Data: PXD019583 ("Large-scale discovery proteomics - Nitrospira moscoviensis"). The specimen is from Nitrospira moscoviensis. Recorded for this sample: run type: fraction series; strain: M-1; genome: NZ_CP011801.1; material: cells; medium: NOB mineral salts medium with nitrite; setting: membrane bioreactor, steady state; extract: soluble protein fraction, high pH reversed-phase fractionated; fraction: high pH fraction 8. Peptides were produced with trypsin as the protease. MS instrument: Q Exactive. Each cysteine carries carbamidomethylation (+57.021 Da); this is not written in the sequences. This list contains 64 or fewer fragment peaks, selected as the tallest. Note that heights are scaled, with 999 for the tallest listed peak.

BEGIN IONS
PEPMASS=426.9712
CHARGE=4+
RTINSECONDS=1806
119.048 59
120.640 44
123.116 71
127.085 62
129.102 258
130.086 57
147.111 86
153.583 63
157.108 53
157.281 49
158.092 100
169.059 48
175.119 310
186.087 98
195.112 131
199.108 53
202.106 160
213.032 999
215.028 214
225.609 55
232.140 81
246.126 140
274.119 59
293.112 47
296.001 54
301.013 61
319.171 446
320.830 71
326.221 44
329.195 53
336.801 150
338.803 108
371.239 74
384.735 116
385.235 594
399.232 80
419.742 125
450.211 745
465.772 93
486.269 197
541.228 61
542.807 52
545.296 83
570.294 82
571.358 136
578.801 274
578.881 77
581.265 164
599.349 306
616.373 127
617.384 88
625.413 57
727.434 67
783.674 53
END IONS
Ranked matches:
  RIESIKEGQDVMGSR	99%
Calculated mass: 1703.8625 Da | Mass error: -4.0 ppm | Explained intensity: 39% | Bonds covered: 8 of 14 | Protein match: Protein RecA (recA, A0A0K2GE94) | Position in protein: 229-243 | Order not fixed by the main ion series: R1-E3, E7-D10, G13-S14
Assigned peaks:
y1	175.119
y3	319.171
y4	450.211
y4++	225.609
b3	399.232
b4	486.269
b5	599.349
b6	727.434
b10++	578.801
y1-H2O	157.108
y1-NH3	158.092
b2-NH3++	127.085
b7-H2O++	419.742
b10-NH3++	570.294
a3	371.239
a5	571.358